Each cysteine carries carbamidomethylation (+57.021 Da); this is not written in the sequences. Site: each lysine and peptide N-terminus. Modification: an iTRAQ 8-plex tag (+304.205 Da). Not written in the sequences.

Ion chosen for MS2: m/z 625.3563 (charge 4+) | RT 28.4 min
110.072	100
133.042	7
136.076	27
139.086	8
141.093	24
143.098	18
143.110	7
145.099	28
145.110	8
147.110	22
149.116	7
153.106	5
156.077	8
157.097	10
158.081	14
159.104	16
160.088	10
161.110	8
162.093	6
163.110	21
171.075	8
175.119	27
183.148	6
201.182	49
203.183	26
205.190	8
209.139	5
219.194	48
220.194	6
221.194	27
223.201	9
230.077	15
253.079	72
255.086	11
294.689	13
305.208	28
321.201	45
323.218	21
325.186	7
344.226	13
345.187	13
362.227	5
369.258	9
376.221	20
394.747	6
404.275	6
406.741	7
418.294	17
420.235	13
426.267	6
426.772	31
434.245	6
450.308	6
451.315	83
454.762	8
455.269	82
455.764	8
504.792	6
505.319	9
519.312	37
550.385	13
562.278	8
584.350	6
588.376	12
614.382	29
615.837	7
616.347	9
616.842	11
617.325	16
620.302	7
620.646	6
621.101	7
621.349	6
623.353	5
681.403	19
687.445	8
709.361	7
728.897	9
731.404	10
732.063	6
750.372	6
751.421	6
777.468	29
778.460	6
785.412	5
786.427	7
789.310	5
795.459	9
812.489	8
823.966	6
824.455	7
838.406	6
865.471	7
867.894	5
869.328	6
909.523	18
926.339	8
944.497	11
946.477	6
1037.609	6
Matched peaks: y1 = 451.315; y2 = 614.382; y3++ = 376.221; y5 = 909.523; y10++ = 731.404; b1++ = 369.258; b2++ = 426.772; b4 = 1037.609; b4++ = 519.312; b7++ = 681.403; b9++ = 795.459; b10++ = 823.966; y8-H2O++ = 617.325; y11-H2O++ = 786.427; b11-H2O++ = 865.471; prec-NH3++++ = 621.101; internal PLN = 325.186; Imm-H = 110.072; Imm-Y = 136.076; prec-NH3++++ iso1 = 621.349
ID: KDGQPLNIDGTHYK
Estimated probability: 99%
Molecular formula: C90[13C]21H180N29[15N]3O32
Calculated monoisotopic mass: 2497.4057 Da
Precursor error: -3.8 ppm
Cleavages seen: 9 of 13
Source protein: Muscle M-line assembly protein unc-89 (C7M84_015341, A0A423SR14)
Residues: 2855-2868
Taxon: Penaeus vannamei
Measured neutral mass: 2497.396 Da

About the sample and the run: Organism(s): Penaeus vannamei. Recorded for this sample: material: hepatopancreas; treatment: white spot syndrome virus infection; time: 12 h post infection. The digesting enzyme was trypsin. The mass spectrometer used for acquisition was Q Exactive HF.